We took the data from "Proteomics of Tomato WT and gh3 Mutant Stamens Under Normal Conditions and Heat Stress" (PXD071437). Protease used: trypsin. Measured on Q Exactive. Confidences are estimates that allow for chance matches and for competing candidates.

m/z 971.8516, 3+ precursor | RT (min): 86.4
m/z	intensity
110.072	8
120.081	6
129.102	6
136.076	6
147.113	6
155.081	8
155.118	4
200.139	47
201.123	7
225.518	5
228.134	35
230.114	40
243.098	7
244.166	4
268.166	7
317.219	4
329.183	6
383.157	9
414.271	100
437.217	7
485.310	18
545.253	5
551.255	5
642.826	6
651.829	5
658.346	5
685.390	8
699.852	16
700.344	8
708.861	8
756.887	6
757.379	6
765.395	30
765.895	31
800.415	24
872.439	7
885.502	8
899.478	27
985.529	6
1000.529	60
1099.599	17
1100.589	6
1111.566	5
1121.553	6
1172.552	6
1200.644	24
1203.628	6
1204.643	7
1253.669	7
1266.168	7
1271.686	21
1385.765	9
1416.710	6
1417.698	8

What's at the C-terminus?
Lysine (K).

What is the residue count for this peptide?
Residues: 28.

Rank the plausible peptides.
{"NLTTDIKVDTNSNLLATVTVDEAAPGLK": "99%"}

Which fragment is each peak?
y1-H2O = 129.102 | y1 = 147.113 | int. PG = 155.081 | a2 = 200.139 | int. TV = 201.123 | b2 = 228.134 | int. PGL = 268.166 | y3 = 317.219 | b3 = 329.183 | y4 = 414.271 | y5 = 485.310 | b5 = 545.253 | b12-H2O 2+ = 642.826 | b12 2+ = 651.829 | b6 = 658.346 | y7 = 685.390 | b13-H2O 2+ = 699.852 | b13-NH3 2+ = 700.344 | b13 2+ = 708.861 | b14-NH3 2+ = 756.887 | b14 2+ = 765.395 | b14 2+ isotope = 765.895 | y8 = 800.415 | b8 = 885.502 | y9 = 899.478 | b9 = 1000.529 | y11 = 1099.599 | y12 = 1200.644 | y13-H2O = 1253.669 | y13 = 1271.686 | b13 = 1416.710